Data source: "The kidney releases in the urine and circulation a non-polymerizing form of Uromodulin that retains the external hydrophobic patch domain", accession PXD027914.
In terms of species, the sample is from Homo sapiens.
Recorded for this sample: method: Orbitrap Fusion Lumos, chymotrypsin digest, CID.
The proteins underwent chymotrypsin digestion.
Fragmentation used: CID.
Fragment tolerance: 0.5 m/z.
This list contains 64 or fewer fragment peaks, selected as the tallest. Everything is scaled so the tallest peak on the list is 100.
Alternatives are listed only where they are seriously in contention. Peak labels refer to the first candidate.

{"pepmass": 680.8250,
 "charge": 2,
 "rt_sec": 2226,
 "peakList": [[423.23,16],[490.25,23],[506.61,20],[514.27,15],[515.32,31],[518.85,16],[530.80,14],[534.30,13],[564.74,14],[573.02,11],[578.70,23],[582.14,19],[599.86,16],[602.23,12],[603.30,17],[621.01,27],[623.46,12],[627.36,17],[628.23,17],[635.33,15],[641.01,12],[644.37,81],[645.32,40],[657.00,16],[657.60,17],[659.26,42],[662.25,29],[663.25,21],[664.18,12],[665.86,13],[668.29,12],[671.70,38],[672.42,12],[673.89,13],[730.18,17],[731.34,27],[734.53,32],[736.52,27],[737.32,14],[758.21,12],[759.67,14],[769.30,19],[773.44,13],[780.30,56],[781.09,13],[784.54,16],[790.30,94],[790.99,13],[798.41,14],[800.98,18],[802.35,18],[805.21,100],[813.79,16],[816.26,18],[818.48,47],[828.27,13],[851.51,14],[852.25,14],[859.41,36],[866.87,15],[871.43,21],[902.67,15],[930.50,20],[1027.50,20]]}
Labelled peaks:
490.25 → y3+
603.30 → y4+
731.34 → y5+
802.35 → y6+
859.41 → y7+
930.50 → y8+
871.43 → b9+
1027.50 → b10+
671.70 → p-H2O++
First choice: AC(+57.02)QAAGAQLREW
ID confidence: 0.99
Monoisotopic mass: 1359.6354 Da; Backbone bonds with an ion: 7 of 11; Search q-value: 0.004; Protein match: IgGFc-binding protein (FCGBP, Q9Y6R7); Termini: one end was not made by the enzyme; Order not fixed by the main ion series: A1-A4, E11-W12